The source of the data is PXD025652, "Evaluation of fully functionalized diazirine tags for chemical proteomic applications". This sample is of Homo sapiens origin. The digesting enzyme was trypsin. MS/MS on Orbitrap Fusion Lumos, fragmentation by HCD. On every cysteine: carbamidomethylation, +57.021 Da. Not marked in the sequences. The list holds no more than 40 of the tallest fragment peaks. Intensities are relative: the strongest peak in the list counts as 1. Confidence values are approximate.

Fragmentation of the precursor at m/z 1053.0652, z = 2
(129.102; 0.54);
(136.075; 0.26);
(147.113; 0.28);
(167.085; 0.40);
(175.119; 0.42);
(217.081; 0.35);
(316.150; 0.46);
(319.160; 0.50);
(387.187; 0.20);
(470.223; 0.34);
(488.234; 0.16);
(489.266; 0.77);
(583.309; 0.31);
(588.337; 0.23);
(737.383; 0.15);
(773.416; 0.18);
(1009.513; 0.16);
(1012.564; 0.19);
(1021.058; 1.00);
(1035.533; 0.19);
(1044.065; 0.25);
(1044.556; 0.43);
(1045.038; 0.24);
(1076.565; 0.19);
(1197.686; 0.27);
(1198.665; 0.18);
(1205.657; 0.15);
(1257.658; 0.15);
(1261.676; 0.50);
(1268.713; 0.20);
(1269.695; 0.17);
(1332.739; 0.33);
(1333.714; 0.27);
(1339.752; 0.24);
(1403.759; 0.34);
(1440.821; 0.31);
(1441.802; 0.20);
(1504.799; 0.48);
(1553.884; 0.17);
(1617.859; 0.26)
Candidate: SEVATLTAAGKEVM[+15.9949]LVGIGDK
Posterior probability: 90%
Modifications: oxidation on M14; Chemical formula: C90H157N23O32S; Monoisotopic mass: 2104.1086 Da; Mass error: +3.5 ppm; Share of listed intensity explained: 69%; Bond coverage: 13 of 20; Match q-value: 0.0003; Species: Homo sapiens; Neutral mass: 2104.116 Da; Order not fixed by the main ion series: S1-E2, G10-K11, E12-V13, M14-L15, G17-I18, G19-D20
Peak identities: precursor-CH4SO++ (1021.058), y5 (489.266), y1-H2O (129.102), y12 (1261.676), y3 (319.160), y15 (1504.799), b3 (316.150), precursor-NH3++ (1044.556), b2 (217.081), y14 (1403.759), b5-H2O (470.223), b6-H2O (583.309), y1 (147.113), y12-CH4SO (1197.686), precursor-H2O++ (1044.065), y14-CH4SO (1339.752), y6 (588.337), b4 (387.187), y13-CH4SO (1268.713), y10 (1076.565), y10-CH4SO (1012.564), y16-CH4SO (1553.884), b5 (488.234), b13 (1257.658)